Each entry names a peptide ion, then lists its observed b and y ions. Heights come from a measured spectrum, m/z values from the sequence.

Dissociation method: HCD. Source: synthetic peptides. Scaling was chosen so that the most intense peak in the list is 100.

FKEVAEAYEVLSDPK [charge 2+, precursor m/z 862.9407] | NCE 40
	147.113/17 [y1]
	244.166/100 [y2]
	276.171/23 [b2]
	359.193/4 [y3]
	388.203/1 [b7^2]
	405.213/32 [b3]
	446.225/7 [y4]
	504.282/4 [b4]
	534.256/4 [b9^2]
	559.309/8 [y5]
	575.319/1 [b5]
	658.377/6 [y6]
	704.361/1 [b6]
	775.398/1 [b7]
	787.420/2 [y7]
	950.483/2 [y8]
	1021.520/2 [y9]
	1067.504/1 [b9]
	1150.563/1 [y10]
	1221.600/1 [y11]

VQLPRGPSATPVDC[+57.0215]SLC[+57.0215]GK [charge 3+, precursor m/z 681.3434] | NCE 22
	147.113/2 [y1]
	204.134/3 [y2]
	228.134/45 [b2]
	341.218/16 [b3]
	364.165/4 [y3]
	420.173/2 [y7^2]
	453.761/7 [b9^2]
	477.249/2 [y4]
	504.285/35 [b10^2]
	518.234/100 [y9^2]
	552.812/5 [b11^2]
	564.281/4 [y5]
	568.757/13 [y10^2]
	602.346/5 [b12^2]
	659.859/4 [b13^2]
	724.312/8 [y6]
	839.339/19 [y7]
	851.406/38 [y16^2]
	906.516/11 [b9]
	907.948/45 [y17^2]
	919.948/1 [b17^2]
	938.407/7 [y8]
	971.977/4 [y18^2]
	1007.563/37 [b10]
	1035.460/42 [y9]
	1136.507/2 [y10]
	1203.684/1 [b12]

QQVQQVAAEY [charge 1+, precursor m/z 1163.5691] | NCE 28
	257.124/67 [b2]
	356.193/100 [b3]
	484.251/53 [b4]
	552.266/5 [y5]
	612.310/54 [b5]
	680.325/13 [y6]
	711.378/55 [b6]
	782.416/34 [b7]
	808.384/11 [y7]
	853.453/30 [b8]
	907.452/3 [y8]
	982.495/27 [b9]

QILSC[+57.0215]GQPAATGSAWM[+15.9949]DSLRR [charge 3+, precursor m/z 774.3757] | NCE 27
	175.119/3 [y1]
	242.150/21 [b2]
	355.234/7 [b3]
	442.266/3 [b4]
	531.336/2 [y4]
	648.312/3 [y11^2]
	683.830/3 [y12^2]
	767.875/100 [y14^2]
	831.904/11 [y15^2]
	860.415/79 [y16^2]
	940.431/43 [y17^2]
	983.947/69 [y18^2]
	1040.489/94 [y19^2]

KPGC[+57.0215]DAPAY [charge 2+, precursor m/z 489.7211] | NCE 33
	182.081/100 [y1]
	226.155/7 [b2]
	253.118/5 [y2]
	279.621/3 [b5^2]
	283.176/1 [b3]
	315.139/8 [b6^2]
	350.171/21 [y3]
	363.666/15 [b7^2]
	399.184/2 [b8^2]
	421.208/1 [y4]
	443.207/2 [b4]
	558.234/10 [b5]
	629.271/81 [b6]
	726.324/2 [b7]
	797.361/53 [b8]
	850.340/1 [y8]

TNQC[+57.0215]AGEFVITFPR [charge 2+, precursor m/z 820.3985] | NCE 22
	175.119/3 [y1]
	216.098/19 [b2]
	272.172/64 [y2]
	344.156/35 [b3]
	419.240/52 [y3]
	504.187/25 [b4]
	520.288/76 [y4]
	575.224/27 [b5]
	632.246/5 [b6]
	633.372/84 [y5]
	648.824/7 [y11^2]
	712.853/97 [y12^2]
	732.440/38 [y6]
	761.288/18 [b7]
	769.875/11 [y13^2]
	879.509/62 [y7]
	908.357/16 [b8]
	1007.425/31 [b9]
	1008.551/15 [y8]
	1065.573/100 [y9]
	1120.509/26 [b10]
	1136.610/74 [y10]
	1221.557/16 [b11]
	1296.641/77 [y11]
	1368.625/11 [b12]
	1424.699/13 [y12]

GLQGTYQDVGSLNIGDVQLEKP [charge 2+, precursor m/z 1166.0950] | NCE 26
	116.071/1 [y1]
	171.113/4 [b2]
	244.166/37 [y2]
	299.171/8 [b3]
	356.193/5 [b4]
	373.208/14 [y3]
	457.241/13 [b5]
	486.292/25 [y4]
	614.351/26 [y5]
	620.304/15 [b6]
	713.419/20 [y6]
	748.362/13 [b7]
	828.446/9 [y7]
	856.447/2 [y16^2]
	863.389/20 [b8]
	885.468/65 [y8]
	937.978/4 [y17^2]
	962.458/41 [b9]
	998.552/24 [y9]
	1017.013/6 [y19^2]
	1019.479/9 [b10]
	1081.042/14 [y20^2]
	1106.511/7 [b11]
	1108.563/4 [b21^2]
	1112.595/42 [y10]
	1137.584/1 [y21^2]
	1219.595/12 [b12]
	1225.679/18 [y11]
	1312.711/21 [y12]
	1333.638/8 [b13]
	1369.732/100 [y13]
	1446.722/22 [b14]
	1468.801/29 [y14]
	1503.744/3 [b15]
	1583.828/35 [y15]
	1618.771/6 [b16]
	1711.886/20 [y16]
	1717.839/7 [b17]
	1845.898/5 [b18]
	1874.949/15 [y17]
	1958.982/5 [b19]
	1975.997/2 [y18]

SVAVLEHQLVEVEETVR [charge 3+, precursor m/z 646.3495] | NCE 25
	175.119/4 [y1]
	187.108/38 [b2]
	258.145/20 [b3]
	274.187/3 [y2]
	317.164/2 [y5^2]
	357.213/8 [b4]
	366.698/5 [y6^2]
	375.235/7 [y3]
	431.219/2 [y7^2]
	432.732/5 [b8^2]
	470.297/2 [b5]
	480.753/2 [y8^2]
	489.274/11 [b9^2]
	504.278/17 [y4]
	537.295/1 [y9^2]
	538.809/8 [b10^2]
	599.340/1 [b6]
	601.325/1 [y10^2]
	603.330/10 [b11^2]
	633.320/31 [y5]
	652.864/1 [b12^2]
	669.854/7 [y11^2]
	717.385/1 [b13^2]
	732.389/22 [y6]
	734.376/8 [y12^2]
	736.399/1 [b7]
	781.907/1 [b14^2]
	790.918/25 [y13^2]
	832.430/1 [b15^2]
	840.452/20 [y14^2]
	861.431/41 [y7]
	864.457/11 [b8]
	875.970/100 [y15^2]
	925.505/1 [y16^2]
	960.500/11 [y8]
	977.541/16 [b9]
	1073.584/2 [y9]
	1076.610/8 [b10]
	1201.642/2 [y10]
	1205.652/7 [b11]
	1304.721/1 [b12]
	1338.701/1 [y11]
	1467.744/1 [y12]

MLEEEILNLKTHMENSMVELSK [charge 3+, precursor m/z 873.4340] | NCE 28
	147.113/31 [y1]
	245.132/100 [b2]
	347.229/39 [y3]
	374.174/67 [b3]
	503.217/36 [b4]
	632.260/41 [b5]
	706.380/31 [y6]
	767.374/72 [y13^2]
	880.937/59 [y15^2]
	907.455/41 [y8]
	937.479/84 [y16^2]
	994.021/57 [y17^2]
	1058.542/44 [y18^2]
	1123.064/59 [y19^2]
	1187.585/75 [y20^2]

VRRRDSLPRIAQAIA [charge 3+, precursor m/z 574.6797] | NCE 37
	203.139/21 [y2]
	256.177/10 [b2]
	284.693/100 [b4^2]
	342.207/21 [b5^2]
	385.723/4 [b6^2]
	412.278/14 [b3]
	420.259/5 [y8^2]
	442.265/8 [b7^2]
	568.379/6 [b4]
	568.842/6 [b9^2]
	655.881/13 [y12^2]
	660.902/13 [b11^2]
	724.931/30 [b12^2]
	733.931/11 [y13^2]
	760.450/50 [b13^2]
	839.510/18 [y8]
	952.594/10 [y9]
	1039.626/70 [y10]
	1154.653/24 [y11]

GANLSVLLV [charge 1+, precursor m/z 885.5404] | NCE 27
	243.109/22 [b3]
	356.193/25 [b4]
	443.225/16 [b5]
	542.293/62 [b6]
	655.377/100 [b7]
	768.461/67 [b8]

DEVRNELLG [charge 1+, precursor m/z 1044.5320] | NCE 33
	189.123/1 [y2]
	245.077/16 [b2]
	344.145/8 [b3]
	500.246/22 [b4]
	614.289/8 [b5]
	701.394/4 [y6]
	743.332/25 [b6]
	800.462/100 [y7]
	856.416/8 [b7]
	929.505/64 [y8]
	969.500/13 [b8]

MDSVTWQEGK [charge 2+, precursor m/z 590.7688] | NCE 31
	147.113/9 [y1]
	204.134/12 [y2]
	247.075/50 [b2]
	333.177/17 [y3]
	334.107/27 [b3]
	374.685/2 [y6^2]
	461.235/24 [y4]
	534.223/2 [b5]
	647.315/34 [y5]
	748.362/100 [y6]
	847.431/22 [y7]
	934.463/60 [y8]
	1049.490/44 [y9]

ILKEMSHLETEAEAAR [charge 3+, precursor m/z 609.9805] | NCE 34
	175.119/40 [y1]
	227.175/21 [b2]
	317.193/15 [y3]
	420.226/9 [b7^2]
	446.236/13 [y4]
	495.249/6 [y9^2]
	517.273/43 [y5]
	563.778/20 [y10^2]
	607.294/13 [y11^2]
	646.315/24 [y6]
	672.814/12 [y12^2]
	737.336/28 [y13^2]
	747.363/63 [y7]
	756.374/6 [b13^2]
	801.383/100 [y14^2]
	839.444/11 [b7]
	857.925/32 [y15^2]
	876.406/72 [y8]
	989.490/51 [y9]
	1126.549/13 [y10]
	1213.581/12 [y11]